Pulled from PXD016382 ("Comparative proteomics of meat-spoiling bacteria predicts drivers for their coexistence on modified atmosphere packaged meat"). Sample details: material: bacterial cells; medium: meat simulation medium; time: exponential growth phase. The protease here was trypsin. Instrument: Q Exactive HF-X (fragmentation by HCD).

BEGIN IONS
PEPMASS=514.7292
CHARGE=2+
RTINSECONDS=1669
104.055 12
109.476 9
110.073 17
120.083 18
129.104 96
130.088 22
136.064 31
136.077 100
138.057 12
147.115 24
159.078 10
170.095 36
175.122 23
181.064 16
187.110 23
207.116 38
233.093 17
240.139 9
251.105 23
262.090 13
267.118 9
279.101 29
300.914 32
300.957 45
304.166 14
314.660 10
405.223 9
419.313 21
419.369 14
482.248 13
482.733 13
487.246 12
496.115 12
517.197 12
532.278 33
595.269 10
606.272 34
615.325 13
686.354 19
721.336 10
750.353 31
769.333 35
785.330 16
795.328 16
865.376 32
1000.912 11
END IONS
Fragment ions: M immonium 104.055, Y immonium 136.077, y1 175.122, a2 251.105, b2 279.101, y2 304.166, y4 532.278, y6-CH4SO 686.354, y6 750.353, y7 865.376
Rank 1: YDAM(ox)VEER (fairly high); alternatively YDSMVEER (very low)
PTMs: oxidation on M4 | Monoisotopic mass: 1027.4281 Da | Mass error: +15.3 ppm | Matched intensity: 30% | Bonds covered: 5 of 7 | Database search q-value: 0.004 | Species: Carnobacterium divergens | Precursor neutral mass: 1027.444 Da | Order taken from the database: A3-M4, V5-E6